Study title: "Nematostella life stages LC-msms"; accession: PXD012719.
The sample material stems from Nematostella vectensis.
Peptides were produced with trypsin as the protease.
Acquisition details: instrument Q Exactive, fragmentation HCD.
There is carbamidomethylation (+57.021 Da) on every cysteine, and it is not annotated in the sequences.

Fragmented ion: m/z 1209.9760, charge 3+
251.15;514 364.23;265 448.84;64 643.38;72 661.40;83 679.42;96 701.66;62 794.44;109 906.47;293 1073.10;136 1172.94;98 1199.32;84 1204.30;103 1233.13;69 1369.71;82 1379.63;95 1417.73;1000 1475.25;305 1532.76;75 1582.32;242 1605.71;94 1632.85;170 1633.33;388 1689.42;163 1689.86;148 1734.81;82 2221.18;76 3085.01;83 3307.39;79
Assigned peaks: 1073.10 -> y20^2, 1417.73 -> y26^2, 1475.25 -> y27^2, 1582.32 -> y29^2, 1632.85 -> y30^2, 251.15 -> b2, 364.23 -> b3, 679.42 -> b6, 794.44 -> b7, 661.40 -> b6-18, 1204.30 -> parent-17^3
Hits:
- LHLTTIDPICFGDAFTGVERCITGVLPTLAALR	tentative, 60%
- something else	tentative, 40%